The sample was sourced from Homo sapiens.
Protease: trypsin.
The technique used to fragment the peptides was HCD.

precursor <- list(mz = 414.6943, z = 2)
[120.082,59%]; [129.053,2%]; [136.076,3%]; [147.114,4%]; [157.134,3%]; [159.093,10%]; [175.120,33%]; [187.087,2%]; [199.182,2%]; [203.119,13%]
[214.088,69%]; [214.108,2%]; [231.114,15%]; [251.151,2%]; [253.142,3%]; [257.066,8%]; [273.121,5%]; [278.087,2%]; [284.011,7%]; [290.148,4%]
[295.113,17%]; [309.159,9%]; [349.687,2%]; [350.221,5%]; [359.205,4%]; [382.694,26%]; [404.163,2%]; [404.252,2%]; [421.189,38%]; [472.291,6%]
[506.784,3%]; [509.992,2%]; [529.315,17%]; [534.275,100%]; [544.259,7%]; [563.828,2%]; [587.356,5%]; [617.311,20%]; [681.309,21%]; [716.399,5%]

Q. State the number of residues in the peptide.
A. The peptide is 6 residues long.

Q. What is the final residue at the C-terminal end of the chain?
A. It is arginine (R).

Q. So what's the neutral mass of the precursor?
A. Multiplying (m/z − 1.00728) by 2 gives a neutral mass of 827.374 Da.

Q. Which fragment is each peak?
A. 175.12 [y1 +R] | 290.15 [y2 +D] | 421.19 [y3 +M] | 534.28 [y4 +I] | 681.31 [y5 +M(+15.99)] | 295.11 [b2 +FM(+15.99)] | 273.12 [y2-NH3] | 404.16 [y3-NH3] | 617.31 [y5-CH4SO] | 231.11 [b2-CH4SO] | 382.69 [parent-CH4SO^2] | 120.08 [Imm-F]

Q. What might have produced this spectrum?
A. FM(+15.99)IMDR
Confidence: 99%